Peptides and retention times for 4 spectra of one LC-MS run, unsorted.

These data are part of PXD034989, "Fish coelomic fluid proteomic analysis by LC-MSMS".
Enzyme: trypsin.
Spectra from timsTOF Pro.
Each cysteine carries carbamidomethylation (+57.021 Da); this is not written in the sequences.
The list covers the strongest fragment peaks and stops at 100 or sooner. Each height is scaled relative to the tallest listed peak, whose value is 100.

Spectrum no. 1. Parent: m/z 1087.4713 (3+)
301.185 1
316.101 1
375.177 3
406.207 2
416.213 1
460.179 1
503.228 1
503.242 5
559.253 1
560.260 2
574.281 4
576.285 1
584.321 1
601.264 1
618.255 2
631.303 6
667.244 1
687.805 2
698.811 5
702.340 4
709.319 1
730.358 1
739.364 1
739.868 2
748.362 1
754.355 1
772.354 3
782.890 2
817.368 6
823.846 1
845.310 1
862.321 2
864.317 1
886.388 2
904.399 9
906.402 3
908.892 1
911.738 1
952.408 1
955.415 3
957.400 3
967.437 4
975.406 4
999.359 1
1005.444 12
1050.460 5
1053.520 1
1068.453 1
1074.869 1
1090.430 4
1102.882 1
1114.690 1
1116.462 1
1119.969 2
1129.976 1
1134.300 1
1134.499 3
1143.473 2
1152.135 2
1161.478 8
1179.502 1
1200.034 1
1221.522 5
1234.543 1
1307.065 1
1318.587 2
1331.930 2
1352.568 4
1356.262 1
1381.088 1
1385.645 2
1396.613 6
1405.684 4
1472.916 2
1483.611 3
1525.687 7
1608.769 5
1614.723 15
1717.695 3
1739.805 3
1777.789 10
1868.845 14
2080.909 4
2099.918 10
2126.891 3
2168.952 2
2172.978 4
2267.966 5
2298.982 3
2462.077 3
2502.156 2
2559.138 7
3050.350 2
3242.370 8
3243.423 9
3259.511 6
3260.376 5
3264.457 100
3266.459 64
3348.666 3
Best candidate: GSMVQDDEIDAPVSVAYMMSETSDAGASDGPK, very high
Marked peaks:
301.185 → y3
416.213 → y4
503.242 → y5
574.281 → y6
631.303 → y7
702.340 → y8
817.368 → y9
904.399 → y10
1005.444 → y11
1134.499 → y12
1221.522 → y13
1352.568 → y14
1483.611 → y15
823.846 → y16 2+
1717.695 → y17
908.892 → y18 2+
952.408 → y19 2+
2099.918 → y21
1050.460 → y21 2+
1200.034 → y24 2+
1068.453 → y31 3+
503.228 → b5
618.255 → b6
862.321 → b8
975.406 → b9
1090.430 → b10
1161.478 → b11
1614.723 → b16
1777.789 → b17
2126.891 → b20
886.388 → y10-H2O
1116.462 → y12-H2O
2267.966 → y23-H2O
845.310 → b8-NH3
957.400 → b9-H2O
1143.473 → b11-H2O
1525.687 → b15-H2O
3260.376 → precursor
Elution time: 84.6 minutes

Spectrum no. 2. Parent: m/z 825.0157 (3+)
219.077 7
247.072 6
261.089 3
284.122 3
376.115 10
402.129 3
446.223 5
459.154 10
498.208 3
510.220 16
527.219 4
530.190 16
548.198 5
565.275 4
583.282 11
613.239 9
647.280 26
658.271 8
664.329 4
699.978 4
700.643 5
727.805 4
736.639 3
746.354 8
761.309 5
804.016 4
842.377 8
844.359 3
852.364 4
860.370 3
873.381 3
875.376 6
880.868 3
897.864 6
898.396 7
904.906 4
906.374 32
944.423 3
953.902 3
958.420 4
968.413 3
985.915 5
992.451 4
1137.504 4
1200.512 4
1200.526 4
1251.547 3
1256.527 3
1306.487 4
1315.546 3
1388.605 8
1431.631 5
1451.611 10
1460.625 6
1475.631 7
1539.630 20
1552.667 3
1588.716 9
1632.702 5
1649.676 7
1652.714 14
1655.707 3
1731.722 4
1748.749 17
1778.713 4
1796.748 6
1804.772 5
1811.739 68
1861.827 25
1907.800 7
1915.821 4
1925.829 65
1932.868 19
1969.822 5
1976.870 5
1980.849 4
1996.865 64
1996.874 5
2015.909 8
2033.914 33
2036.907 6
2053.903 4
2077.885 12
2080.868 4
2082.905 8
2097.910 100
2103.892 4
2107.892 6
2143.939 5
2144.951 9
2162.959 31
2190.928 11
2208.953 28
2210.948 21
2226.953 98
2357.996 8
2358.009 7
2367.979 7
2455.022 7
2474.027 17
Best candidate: DMETALCLSHDFFCVHSEM[Oxidation]K, very high
Marked peaks:
510.220 → y4
647.280 → y5
746.354 → y6
906.374 → y7
1200.512 → y9
1315.546 → y10
658.271 → y10 2+
1539.630 → y12
1652.714 → y13
1925.829 → y15
1996.874 → y16
2097.910 → y17
699.978 → y17 3+
2226.953 → y18
2357.996 → y19
247.072 → b2
376.115 → b3
548.198 → b5
446.223 → y4-CH4SO
583.282 → y5-CH4SO
842.377 → y7-CH4SO
1251.547 → y10-CH4SO
1388.605 → y11-CH4SO
1475.631 → y12-CH4SO
761.309 → y12-H2O 2+
1588.716 → y13-CH4SO
1748.749 → y14-CH4SO
897.864 → y14-H2O 2+
1861.827 → y15-CH4SO
1907.800 → y15-H2O
1932.868 → y16-CH4SO
2033.914 → y17-CH4SO
2080.868 → y17-NH3
2162.959 → y18-CH4SO
2208.953 → y18-H2O
459.154 → b4-H2O
530.190 → b5-H2O
219.077 → a2
261.089 → int ME
498.208 → int CLSH
Elution time: 74.7 minutes

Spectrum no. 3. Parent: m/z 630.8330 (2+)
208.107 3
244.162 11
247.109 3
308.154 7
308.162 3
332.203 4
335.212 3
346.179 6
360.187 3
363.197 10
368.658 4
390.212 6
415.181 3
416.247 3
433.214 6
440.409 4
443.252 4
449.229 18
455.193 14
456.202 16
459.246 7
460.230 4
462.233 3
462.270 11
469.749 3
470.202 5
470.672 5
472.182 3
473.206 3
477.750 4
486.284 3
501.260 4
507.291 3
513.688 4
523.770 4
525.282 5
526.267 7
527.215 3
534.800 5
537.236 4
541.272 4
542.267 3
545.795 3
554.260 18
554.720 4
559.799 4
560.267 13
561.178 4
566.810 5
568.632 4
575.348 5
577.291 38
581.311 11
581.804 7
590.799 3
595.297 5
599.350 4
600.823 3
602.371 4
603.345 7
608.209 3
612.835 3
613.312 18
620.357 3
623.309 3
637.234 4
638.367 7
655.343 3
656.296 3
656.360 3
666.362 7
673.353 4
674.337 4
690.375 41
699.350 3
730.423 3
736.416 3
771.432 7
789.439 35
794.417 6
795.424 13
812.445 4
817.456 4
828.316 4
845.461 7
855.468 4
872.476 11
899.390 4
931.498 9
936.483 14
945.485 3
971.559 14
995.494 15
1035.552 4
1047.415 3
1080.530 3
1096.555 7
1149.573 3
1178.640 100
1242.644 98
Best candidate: QPVM[Oxidation]VLQSNTK, very high
Marked peaks:
449.229 → y4
577.291 → y5
690.375 → y6
789.439 → y7
936.483 → y8
1035.552 → y9
566.810 → y10 2+
812.445 → b7
560.267 → y5-NH3
673.353 → y6-NH3
771.432 → y7-H2O
872.476 → y8-CH4SO
460.230 → y8-NH3 2+
208.107 → b2-H2O
308.162 → b3-NH3
455.193 → b4-NH3
507.291 → b5-CH4SO
554.260 → b5-NH3
666.362 → b6-H2O
794.417 → b7-H2O
995.494 → b9-H2O
1096.555 → b10-H2O
346.179 → int VM[Oxidation]V
Elution time: 21.8 minutes

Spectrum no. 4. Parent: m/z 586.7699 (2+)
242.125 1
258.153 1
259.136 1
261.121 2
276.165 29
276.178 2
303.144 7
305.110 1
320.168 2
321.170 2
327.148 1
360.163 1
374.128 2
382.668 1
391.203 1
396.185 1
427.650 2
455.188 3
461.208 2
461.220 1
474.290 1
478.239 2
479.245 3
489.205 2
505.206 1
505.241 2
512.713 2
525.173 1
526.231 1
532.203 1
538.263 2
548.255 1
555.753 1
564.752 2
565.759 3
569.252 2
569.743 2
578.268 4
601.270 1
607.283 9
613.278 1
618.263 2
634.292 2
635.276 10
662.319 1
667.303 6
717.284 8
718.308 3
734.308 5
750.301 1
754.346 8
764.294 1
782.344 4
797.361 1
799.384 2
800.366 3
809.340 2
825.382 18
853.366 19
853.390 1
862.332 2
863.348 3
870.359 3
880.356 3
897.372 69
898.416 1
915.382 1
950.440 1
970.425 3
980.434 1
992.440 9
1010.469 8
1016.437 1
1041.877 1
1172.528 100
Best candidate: YRGEEFDTR, very high
Marked peaks:
276.165 → y2
538.263 → y4
667.303 → y5
853.366 → y7
505.241 → y8 2+
320.168 → b2
635.276 → b5
782.344 → b6
897.372 → b7
258.153 → y2-H2O
259.136 → y2-NH3
261.121 → y4-NH3 2+
992.440 → y8-NH3
303.144 → b2-NH3
360.163 → b3-NH3
489.205 → b4-NH3
382.668 → b6-H2O 2+
607.283 → a5
754.346 → a6
1172.528 → precursor
Elution time: 10.2 minutes